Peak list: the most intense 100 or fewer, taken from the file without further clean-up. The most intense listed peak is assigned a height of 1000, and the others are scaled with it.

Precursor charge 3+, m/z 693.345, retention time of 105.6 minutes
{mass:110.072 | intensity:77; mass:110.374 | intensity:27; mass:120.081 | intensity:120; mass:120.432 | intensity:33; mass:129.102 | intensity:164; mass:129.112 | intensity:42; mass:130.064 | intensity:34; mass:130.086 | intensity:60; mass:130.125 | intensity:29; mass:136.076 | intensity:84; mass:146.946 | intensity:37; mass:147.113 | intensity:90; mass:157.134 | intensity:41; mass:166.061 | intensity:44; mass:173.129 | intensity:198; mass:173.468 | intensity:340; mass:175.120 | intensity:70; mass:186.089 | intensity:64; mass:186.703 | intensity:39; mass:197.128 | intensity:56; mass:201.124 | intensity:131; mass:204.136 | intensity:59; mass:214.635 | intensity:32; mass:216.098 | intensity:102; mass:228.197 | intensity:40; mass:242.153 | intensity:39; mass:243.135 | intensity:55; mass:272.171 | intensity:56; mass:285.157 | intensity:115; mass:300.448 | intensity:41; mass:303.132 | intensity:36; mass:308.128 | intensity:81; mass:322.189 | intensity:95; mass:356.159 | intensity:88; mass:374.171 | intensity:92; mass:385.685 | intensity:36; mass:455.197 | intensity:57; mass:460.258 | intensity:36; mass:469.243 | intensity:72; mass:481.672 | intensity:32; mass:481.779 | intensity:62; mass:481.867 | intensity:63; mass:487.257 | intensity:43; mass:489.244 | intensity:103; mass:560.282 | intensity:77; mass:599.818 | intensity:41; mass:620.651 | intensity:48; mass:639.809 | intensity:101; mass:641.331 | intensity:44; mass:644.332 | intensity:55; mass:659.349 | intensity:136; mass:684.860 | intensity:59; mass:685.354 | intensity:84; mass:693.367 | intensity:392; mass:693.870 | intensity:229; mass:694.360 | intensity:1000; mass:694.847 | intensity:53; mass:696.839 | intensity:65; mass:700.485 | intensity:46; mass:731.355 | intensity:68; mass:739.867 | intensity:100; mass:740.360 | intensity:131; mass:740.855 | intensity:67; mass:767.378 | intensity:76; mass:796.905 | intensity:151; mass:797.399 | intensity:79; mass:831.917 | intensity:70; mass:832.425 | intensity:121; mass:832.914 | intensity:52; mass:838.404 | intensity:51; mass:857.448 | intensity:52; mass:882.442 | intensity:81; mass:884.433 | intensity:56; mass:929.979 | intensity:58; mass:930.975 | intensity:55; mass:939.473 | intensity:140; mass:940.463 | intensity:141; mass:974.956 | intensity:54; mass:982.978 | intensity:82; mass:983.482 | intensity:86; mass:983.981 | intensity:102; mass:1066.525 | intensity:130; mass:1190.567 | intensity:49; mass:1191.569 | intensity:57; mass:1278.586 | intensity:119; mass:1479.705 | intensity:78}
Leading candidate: ISNTAISISDHTALAQFC(cm)K
Certainty: very strong
Other candidates: n/a
Mods: carboxymethylation on C18; Elemental formula: C89H144N24O31S; Theoretical neutral mass: 2077.0150 Da; Share of listed intensity explained: 32%; Cleavages seen: 13 of 18; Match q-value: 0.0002; Stretches of unproven order: I6-I8, D10-H11, L14-Q16
Annotation: 110.072: H immonium, 120.081: F immonium, 129.102: y1-H2O, 130.086: y1-NH3, 147.113: y1, 173.129: a2, 201.124: b2, 303.132: int(SNT), 308.128: y2, 374.171: int(SNTA), 455.197: y3, 460.258: int(LAQF), 469.243: b5-H2O, 487.257: b5, 639.809: y11++, 731.355: y13-NH3++, 739.867: b15-NH3++, 767.378: y6, 831.917: y15++, 832.425: y15++ M+1, 838.404: y7, 882.442: y16++, 939.473: y8, 982.978: y18++, 983.482: y18++ M+1, 983.981: y18++ M+2, 1191.569: y10, 1278.586: y11

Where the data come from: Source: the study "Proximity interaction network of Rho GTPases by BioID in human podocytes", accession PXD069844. Organism of origin: Homo sapiens. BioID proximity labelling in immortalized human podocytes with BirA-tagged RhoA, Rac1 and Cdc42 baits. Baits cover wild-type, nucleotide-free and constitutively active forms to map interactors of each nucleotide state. Experimental condition: material: immortalized podocytes, streptavidin pulldown; treatment: BioID bait Rac1; genotype: wild type. Protease used: trypsin. Mass spectrometer: Orbitrap Fusion.